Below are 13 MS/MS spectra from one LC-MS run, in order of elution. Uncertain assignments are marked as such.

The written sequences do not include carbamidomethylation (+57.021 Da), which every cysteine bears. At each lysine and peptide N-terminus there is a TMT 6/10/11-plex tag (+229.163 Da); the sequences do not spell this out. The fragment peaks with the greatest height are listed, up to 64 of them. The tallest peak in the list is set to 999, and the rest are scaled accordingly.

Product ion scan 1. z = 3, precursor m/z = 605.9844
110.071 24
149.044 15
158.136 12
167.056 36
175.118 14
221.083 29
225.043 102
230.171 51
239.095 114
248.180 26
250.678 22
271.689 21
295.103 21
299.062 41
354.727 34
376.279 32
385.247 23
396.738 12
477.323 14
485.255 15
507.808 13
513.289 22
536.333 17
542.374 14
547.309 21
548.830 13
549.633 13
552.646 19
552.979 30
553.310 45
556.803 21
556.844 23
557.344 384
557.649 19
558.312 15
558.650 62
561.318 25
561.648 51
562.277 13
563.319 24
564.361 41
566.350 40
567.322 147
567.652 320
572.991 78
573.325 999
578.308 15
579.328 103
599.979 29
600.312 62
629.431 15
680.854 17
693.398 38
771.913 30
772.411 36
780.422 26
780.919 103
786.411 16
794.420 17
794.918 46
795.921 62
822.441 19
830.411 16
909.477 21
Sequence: RRPS[Phospho]TSEESTK
Posterior probability: 95%
Not ruled out: none close
Molecular formula: C66[13C]8H129N20[15N]2O28P; Calculated monoisotopic mass: 1814.9293 Da; Protein's organism: Danio rerio
Peak labels: cleaved tag = 230.171, b2^2 = 271.689, b4-98^2 = 354.727, y1 = 376.279, y2 = 477.323, b7-98^2 = 513.289, b2 = 542.374, b7^2 = 562.277, y3 = 564.361, precursor-98^3 = 573.325, precursor-18^3 = 599.979, precursor-17^3 = 600.312, y4 = 693.398, y5 = 822.441, y6 = 909.477

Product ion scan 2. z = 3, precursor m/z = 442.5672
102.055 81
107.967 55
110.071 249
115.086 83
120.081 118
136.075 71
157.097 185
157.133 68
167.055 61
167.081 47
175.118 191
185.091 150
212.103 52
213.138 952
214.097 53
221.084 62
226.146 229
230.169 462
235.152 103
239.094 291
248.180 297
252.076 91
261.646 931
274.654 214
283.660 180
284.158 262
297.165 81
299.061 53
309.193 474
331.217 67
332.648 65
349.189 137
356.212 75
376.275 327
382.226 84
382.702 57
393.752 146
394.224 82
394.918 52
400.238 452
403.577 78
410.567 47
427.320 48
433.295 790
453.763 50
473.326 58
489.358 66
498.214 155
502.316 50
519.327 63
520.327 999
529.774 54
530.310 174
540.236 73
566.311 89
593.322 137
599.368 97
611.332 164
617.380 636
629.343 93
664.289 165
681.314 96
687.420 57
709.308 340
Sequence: TS[Phospho]PNPSGK
Posterior probability: 98%
Not ruled out: none close
Molecular formula: C48[13C]8H95N12[15N]2O20P; Calculated monoisotopic mass: 1324.6794 Da; Protein's organism: Danio rerio
Peak labels: cleaved tag = 230.169, y4^2 = 309.193, b1 = 331.217, y1 = 376.275, b2-98 = 400.238, y2 = 433.295, b2 = 498.214, y3-18 = 502.316, y3 = 520.327, y4-18 = 599.368, b4-98 = 611.332, y4 = 617.380, a4 = 681.314, b4 = 709.308

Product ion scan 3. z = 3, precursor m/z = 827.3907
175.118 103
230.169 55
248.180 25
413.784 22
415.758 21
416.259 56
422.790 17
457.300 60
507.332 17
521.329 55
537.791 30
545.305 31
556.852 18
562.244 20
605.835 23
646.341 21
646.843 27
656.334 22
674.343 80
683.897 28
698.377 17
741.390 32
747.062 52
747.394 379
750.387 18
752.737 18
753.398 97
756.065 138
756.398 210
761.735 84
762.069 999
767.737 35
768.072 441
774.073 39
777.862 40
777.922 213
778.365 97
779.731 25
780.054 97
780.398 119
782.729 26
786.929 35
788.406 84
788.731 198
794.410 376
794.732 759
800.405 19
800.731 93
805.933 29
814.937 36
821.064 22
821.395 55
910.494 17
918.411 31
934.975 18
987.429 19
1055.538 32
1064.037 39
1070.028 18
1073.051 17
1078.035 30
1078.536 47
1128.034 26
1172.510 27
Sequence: RKTS[Phospho]QAGQS[Phospho]EDEELQR
Posterior probability: 70%
Not ruled out: RKT[Phospho]SQAGQS[Phospho]EDEELQR 30%
The site of the modification is ambiguous.
Protein's organism: Danio rerio
Peak labels (top candidate): y1 = 175.118, cleaved tag = 230.169, b3-18^2 = 413.784, y3 = 416.259, b3^2 = 422.790, b4-98^2 = 457.300, b5-98^2 = 521.329, y4 = 545.305, b6-98^2 = 556.852, b6^2 = 605.835, y5-18 = 656.334, y5 = 674.343, b8^2 = 698.377, precursor-98^3 = 794.732, y7 = 918.411, y8-98 = 987.429, y10-98 = 1172.510

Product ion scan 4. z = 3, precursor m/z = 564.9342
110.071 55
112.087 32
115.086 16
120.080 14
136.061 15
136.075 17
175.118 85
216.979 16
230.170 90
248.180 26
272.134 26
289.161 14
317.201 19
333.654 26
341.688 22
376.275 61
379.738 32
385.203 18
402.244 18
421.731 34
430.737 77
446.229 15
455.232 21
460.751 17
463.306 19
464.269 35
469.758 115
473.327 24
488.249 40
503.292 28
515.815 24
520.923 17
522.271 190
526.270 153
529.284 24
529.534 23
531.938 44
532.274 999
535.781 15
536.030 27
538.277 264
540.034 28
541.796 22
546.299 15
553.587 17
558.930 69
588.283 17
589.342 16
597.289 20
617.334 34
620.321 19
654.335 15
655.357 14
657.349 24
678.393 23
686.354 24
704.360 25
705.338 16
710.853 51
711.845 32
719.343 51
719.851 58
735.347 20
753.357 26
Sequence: SFSS[Phospho]DRSNTLNR
Posterior probability: 55%
Not ruled out: SFS[Phospho]SDRSNTLNR 35%; SFSSDRS[Phospho]NTLNR 10%
The site of the modification is ambiguous.
Peak labels (top candidate): imm. R-17 = 112.087, imm. F = 120.080, y1 = 175.118, cleaved tag = 230.170, y2-17 = 272.134, y2 = 289.161, b1 = 317.201, y3 = 402.244, y7-18^2 = 421.731, y7^2 = 430.737, b6-98^2 = 446.229, b2 = 464.269, y8^2 = 488.249, y4 = 503.292, precursor-98^3 = 532.274, precursor-18^3 = 558.930, b9-98^2 = 597.289, y5 = 617.334, b4-98 = 620.321, y6-18 = 686.354, y6 = 704.360, b11-98^2 = 710.853, b5-98 = 735.347

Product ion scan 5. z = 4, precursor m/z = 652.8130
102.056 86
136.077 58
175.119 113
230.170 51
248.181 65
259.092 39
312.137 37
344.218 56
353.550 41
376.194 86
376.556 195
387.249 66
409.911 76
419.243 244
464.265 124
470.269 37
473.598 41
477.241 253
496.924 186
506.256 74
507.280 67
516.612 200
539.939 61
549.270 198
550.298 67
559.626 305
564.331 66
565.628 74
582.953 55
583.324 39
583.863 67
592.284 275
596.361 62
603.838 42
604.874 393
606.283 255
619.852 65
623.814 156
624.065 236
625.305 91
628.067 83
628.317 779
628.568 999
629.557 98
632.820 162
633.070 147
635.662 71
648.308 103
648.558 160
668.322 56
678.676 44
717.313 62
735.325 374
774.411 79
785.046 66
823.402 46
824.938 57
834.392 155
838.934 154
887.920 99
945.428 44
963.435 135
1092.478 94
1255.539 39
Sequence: KADRES[Phospho]QYEEVEETSNR
Posterior probability: 99%
Not ruled out: none close
Molecular formula: C99[13C]8H173N28[15N]2O43P; Calculated monoisotopic mass: 2607.2219 Da; Protein's organism: Danio rerio
Peak labels: imm. E = 102.056, imm. Y = 136.077, y1 = 175.119, cleaved tag = 230.170, internal EE = 259.092, b5^3 = 353.550, y3 = 376.194, b3^2 = 387.249, y4 = 477.241, b8^3 = 506.256, b9^3 = 549.270, b6-98^2 = 564.331, b10^3 = 592.284, y5 = 606.283, b11^3 = 625.305, precursor-98^4 = 628.317, precursor-98^4+i = 628.568, precursor-18^4 = 648.308, precursor-17^4 = 648.558, b12^3 = 668.322, y6-18 = 717.313, y6 = 735.325, b9-98^2 = 774.411, b9^2 = 823.402, y7 = 834.392, b10-98^2 = 838.934, b10^2 = 887.920, y8-18 = 945.428, y8 = 963.435, y9 = 1092.478, y10 = 1255.539

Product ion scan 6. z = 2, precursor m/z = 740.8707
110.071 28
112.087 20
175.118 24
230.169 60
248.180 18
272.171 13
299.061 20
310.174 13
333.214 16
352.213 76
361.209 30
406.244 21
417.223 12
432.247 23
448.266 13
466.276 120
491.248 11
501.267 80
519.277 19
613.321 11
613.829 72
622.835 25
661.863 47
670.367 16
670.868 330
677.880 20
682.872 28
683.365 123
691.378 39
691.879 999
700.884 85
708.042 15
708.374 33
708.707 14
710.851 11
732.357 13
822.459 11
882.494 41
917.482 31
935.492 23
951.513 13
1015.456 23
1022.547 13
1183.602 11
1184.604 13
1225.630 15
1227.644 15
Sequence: MAS[Phospho]PYRPPPR
Posterior probability: 99%
Not ruled out: none close
Molecular formula: C60[13C]4H103N17[15N]O18PS; Calculated monoisotopic mass: 1479.7261 Da; Protein's organism: Danio rerio
Peak labels: imm. R-17 = 112.087, y1 = 175.118, cleaved tag = 230.169, y2 = 272.171, a1 = 333.214, b1 = 361.209, internal PYR = 417.223, b2 = 432.247, y4-18 = 448.266, y4 = 466.276, b3-98 = 501.267, precursor-98^2 = 691.879, precursor-17^2 = 732.357, y7 = 882.494, b6-98 = 917.482, y8-98 = 951.513, b6 = 1015.456, y9-98 = 1022.547

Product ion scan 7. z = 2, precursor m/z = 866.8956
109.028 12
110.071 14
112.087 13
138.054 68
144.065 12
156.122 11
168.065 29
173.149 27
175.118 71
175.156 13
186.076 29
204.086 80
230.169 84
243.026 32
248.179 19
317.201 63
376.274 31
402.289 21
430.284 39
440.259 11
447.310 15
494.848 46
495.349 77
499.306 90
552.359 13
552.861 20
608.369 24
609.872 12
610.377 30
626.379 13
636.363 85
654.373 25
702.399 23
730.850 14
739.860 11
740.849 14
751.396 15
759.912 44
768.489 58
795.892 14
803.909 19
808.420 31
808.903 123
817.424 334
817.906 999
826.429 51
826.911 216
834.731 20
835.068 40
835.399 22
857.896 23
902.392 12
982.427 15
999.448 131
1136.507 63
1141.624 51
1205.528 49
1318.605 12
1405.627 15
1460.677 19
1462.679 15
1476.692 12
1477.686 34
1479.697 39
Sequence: SIS[Phospho]HPGTYNYER
Posterior probability: 99%
Not ruled out: none close
Molecular formula: C70[13C]4H111N19[15N]O26P; Calculated monoisotopic mass: 1731.7821 Da; Protein's organism: Danio rerio
Peak labels: imm. H = 110.071, imm. R-17 = 112.087, y1 = 175.118, cleaved tag = 230.169, b1 = 317.201, a2 = 402.289, b2 = 430.284, b3-98 = 499.306, b4-98 = 636.363, b11-98^2 = 730.850, precursor-98^2 = 817.906, precursor-18^2 = 857.896, y7 = 902.392, y8-17 = 982.427, y8 = 999.448, y9 = 1136.507, y10-98 = 1205.528, y11-98 = 1318.605

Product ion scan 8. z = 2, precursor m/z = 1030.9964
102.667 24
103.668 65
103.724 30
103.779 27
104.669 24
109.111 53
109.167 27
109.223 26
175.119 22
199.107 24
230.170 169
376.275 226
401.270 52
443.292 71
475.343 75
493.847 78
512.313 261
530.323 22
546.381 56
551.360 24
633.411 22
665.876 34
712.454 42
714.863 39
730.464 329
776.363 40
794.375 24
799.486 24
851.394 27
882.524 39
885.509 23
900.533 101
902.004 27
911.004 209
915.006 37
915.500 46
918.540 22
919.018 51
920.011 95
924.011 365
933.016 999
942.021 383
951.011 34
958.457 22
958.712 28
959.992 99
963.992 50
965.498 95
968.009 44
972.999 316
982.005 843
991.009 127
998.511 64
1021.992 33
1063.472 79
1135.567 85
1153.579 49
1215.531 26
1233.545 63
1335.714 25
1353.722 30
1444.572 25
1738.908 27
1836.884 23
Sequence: GRS[Phospho]PSGPDTS[Phospho]PSAVK
Posterior probability: 85%
Not ruled out: GRSPS[Phospho]GPDTS[Phospho]PSAVK 5%
The site of the modification is ambiguous.
Molecular formula: C75[13C]8H141N21[15N]2O33P2; Calculated monoisotopic mass: 2059.9746 Da; Protein's organism: Danio rerio
Peak labels (top candidate): cleaved tag = 230.170, y1 = 376.275, b2 = 443.292, y2 = 475.343, b3-98 = 512.313, y3 = 546.381, y4 = 633.411, y5-18 = 712.454, y5 = 730.464, b5-18 = 776.363, b5 = 794.375, y6-98 = 799.486, b6 = 851.394, y7-98 = 900.533, b8-98 = 965.498, precursor-98^2 = 982.005, y7 = 998.511, precursor-18^2 = 1021.992, b8 = 1063.472, b10-98 = 1233.545, y12-98 = 1353.722

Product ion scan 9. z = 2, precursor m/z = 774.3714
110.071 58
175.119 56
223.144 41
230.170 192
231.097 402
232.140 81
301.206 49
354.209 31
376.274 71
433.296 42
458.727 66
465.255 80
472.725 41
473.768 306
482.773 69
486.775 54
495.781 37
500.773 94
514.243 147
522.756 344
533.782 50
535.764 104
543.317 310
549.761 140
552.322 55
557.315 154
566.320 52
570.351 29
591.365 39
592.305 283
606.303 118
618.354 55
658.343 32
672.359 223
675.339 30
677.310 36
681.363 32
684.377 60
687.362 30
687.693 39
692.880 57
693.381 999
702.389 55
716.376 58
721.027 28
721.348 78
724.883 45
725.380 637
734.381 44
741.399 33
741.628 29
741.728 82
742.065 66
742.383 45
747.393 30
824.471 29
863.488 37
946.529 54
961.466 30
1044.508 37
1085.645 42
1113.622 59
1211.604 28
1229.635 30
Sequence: AAM[Oxidation]LS[Phospho]SLSTEGR
Posterior probability: 50%
Not ruled out: AAM[Oxidation]LSS[Phospho]LSTEGR 25%; AAM[Oxidation]LSSLS[Phospho]TEGR 10%; AAM[Oxidation]LSSLST[Phospho]EGR 5%
The site of the modification is ambiguous.
Protein's organism: Danio rerio
Peak labels (top candidate): y1 = 175.119, cleaved tag = 230.170, y2 = 232.140, b1 = 301.206, precursor-98^2 = 725.380

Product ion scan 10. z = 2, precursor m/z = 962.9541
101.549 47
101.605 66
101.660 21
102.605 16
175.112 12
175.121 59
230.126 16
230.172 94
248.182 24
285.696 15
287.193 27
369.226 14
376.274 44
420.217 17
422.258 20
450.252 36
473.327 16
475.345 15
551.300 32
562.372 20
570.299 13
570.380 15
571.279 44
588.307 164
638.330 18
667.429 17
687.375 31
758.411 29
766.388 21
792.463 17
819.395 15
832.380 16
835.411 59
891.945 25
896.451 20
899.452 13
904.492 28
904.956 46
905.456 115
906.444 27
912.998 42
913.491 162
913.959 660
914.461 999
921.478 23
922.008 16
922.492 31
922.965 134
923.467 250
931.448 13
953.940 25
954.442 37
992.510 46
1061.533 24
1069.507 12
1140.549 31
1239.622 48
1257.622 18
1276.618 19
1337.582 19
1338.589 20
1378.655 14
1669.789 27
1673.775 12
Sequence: GYTSQS[Phospho]AYAVPAGSTR
Posterior probability: 99%
Not ruled out: none close
Molecular formula: C77[13C]4H127N21[15N]O30P; Calculated monoisotopic mass: 1923.8931 Da; Protein's organism: Danio rerio
Peak labels: y1 = 175.121, b1 = 287.193, y4 = 420.217, a2 = 422.258, b2 = 450.252, b3 = 551.300, y6-18 = 570.299, y6-17 = 571.279, y6 = 588.307, b4 = 638.330, y7 = 687.375, y8 = 758.411, b5 = 766.388, b6-98 = 835.411, b7-98 = 906.444, precursor-98^2 = 913.959, precursor-98^2+i = 914.461, y9 = 921.478, precursor-18^2 = 953.940, precursor-17^2 = 954.442, y10 = 992.510, y11-98 = 1061.533, b8-98 = 1069.507, b9-98 = 1140.549, b10-98 = 1239.622, y13-98 = 1276.618, b10 = 1337.582, b10+i = 1338.589

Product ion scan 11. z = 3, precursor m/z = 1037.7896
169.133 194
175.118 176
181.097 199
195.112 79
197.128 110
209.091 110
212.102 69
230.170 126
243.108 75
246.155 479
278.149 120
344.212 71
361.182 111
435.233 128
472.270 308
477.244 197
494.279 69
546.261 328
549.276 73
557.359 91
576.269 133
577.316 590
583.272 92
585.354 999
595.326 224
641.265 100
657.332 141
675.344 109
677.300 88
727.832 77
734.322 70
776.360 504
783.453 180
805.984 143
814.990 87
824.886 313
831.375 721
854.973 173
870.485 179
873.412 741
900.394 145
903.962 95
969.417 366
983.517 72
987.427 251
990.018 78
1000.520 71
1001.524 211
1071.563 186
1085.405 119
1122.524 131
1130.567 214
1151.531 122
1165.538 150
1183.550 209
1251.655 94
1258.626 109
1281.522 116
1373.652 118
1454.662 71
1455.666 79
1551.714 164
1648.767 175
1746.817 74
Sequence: NQLPTSMEQDGGTQNPVSS[Phospho]PGMGQDAR
Posterior probability: 85%
Not ruled out: none close
Molecular formula: C119[13C]4H201N37[15N]O50PS2; Calculated monoisotopic mass: 3110.3637 Da; Protein's organism: Danio rerio
Peak labels: internal PV-28 = 169.133, y1 = 175.118, y3^2 = 181.097, internal PV = 197.128, internal NP = 212.102, cleaved tag = 230.170, internal QN = 243.108, y2 = 246.155, b1 = 344.212, y3 = 361.182, b2 = 472.270, y5 = 546.261, a3 = 557.359, b3 = 585.354, y12^2 = 641.265, y6 = 677.300, y7 = 734.322, b5 = 783.453, y8 = 831.375, b6 = 870.485, y9-98 = 900.394, b7-18 = 983.517, y10-98 = 987.427, b7 = 1001.524, y10 = 1085.405, b8 = 1130.567, y12-98 = 1183.550, b9 = 1258.626, y12 = 1281.522, b10 = 1373.652

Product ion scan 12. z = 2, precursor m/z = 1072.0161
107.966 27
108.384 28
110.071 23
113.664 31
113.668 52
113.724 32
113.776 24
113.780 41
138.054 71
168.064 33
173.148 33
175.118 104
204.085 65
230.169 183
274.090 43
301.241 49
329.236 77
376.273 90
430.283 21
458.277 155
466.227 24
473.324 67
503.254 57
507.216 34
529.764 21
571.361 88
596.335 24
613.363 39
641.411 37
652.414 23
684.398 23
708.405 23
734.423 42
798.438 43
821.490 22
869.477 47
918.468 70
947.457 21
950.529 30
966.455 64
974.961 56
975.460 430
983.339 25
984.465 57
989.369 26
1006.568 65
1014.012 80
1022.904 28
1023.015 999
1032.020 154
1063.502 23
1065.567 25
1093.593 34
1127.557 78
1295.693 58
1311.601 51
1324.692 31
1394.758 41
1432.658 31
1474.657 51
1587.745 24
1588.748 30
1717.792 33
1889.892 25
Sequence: VELYS[Phospho]DEEAGGAPLVER
Posterior probability: 99%
Not ruled out: none close
Molecular formula: C87[13C]4H145N21[15N]O35P; Calculated monoisotopic mass: 2142.0085 Da; Protein's organism: Danio rerio
Peak labels: y1 = 175.118, cleaved tag = 230.169, a1 = 301.241, b1 = 329.236, a2 = 430.283, b2 = 458.277, b3 = 571.361, y5-17 = 596.335, y5 = 613.363, y6 = 684.398, b4 = 734.423, y8 = 798.438, y9 = 869.477, b6-98 = 918.468, precursor-98^2 = 1023.015, y11 = 1127.557, y13-98 = 1311.601, b12-98 = 1432.658, y14-98 = 1474.657, y15-98 = 1587.745, y15-98+i = 1588.748

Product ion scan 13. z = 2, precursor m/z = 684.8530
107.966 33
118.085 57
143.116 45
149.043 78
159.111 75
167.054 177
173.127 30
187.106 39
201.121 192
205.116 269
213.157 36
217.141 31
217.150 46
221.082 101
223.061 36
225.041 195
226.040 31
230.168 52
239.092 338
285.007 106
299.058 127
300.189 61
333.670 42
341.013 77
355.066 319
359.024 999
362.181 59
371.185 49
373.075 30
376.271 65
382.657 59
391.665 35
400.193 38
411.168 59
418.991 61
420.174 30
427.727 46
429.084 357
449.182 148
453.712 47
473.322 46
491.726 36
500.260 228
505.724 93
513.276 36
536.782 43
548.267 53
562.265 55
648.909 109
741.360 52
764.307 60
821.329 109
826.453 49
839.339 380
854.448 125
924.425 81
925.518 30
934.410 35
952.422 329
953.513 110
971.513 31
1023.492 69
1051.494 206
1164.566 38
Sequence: SNS[Phospho]PSGLVLSV
Posterior probability: 98%
Not ruled out: none close
Molecular formula: C53[13C]4H99N13[15N]O22P; Calculated monoisotopic mass: 1367.6901 Da; Protein's organism: Danio rerio
Peak labels: y1 = 118.085, y2-18 = 187.106, y2 = 205.116, cleaved tag = 230.168, y3-18 = 300.189, b3-98 = 500.260, b6-98 = 741.360, b5-18 = 764.307, b6-18 = 821.329, b6 = 839.339, b7-98 = 854.448, a7 = 924.425, b7-18 = 934.410, b7 = 952.422, b8-98 = 953.513, a8 = 1023.492, b8 = 1051.494, b9 = 1164.566

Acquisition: The sample comes from Danio rerio. Conditions of this sample: material: liver; extract: IMAC phosphopeptide enrichment; tmt mix: wild type and elovl6 knockout livers. Digestion protease: trypsin. Mass spectrometer: Q Exactive Plus. Fragmentation method: HCD.